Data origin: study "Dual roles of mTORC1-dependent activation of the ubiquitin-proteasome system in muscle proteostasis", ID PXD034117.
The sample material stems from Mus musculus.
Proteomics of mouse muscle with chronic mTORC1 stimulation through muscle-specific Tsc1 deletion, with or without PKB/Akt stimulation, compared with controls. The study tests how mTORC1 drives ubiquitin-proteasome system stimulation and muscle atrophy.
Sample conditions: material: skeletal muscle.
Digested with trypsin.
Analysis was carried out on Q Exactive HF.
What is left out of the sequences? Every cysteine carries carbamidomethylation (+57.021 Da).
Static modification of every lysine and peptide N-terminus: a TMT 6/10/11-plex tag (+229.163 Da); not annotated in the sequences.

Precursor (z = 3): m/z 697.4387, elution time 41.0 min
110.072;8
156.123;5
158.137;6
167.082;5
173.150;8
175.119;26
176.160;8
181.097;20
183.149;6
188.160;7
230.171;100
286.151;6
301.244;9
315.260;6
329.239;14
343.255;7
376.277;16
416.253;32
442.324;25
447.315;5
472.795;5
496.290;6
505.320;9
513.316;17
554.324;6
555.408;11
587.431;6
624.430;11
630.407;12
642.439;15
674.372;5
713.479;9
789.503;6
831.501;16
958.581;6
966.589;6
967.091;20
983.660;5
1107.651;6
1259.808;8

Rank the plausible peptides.
KEDLYLKPIQR (prob. 99%)

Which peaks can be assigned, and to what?
y1	175.119
cleaved tag	230.171
y2-NH3	286.151
b4++	472.795
y4-NH3	496.290
y4	513.316
b5++	554.324
b1	587.431
y8++	630.407
b7++	789.503
b3	831.501
y6	983.660
b5	1107.651
y8	1259.808

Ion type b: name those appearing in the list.
b1, b3, b4, b5 and b7.

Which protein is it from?
Elongation factor 2 (Eef2, P58252), residues 439 to 449.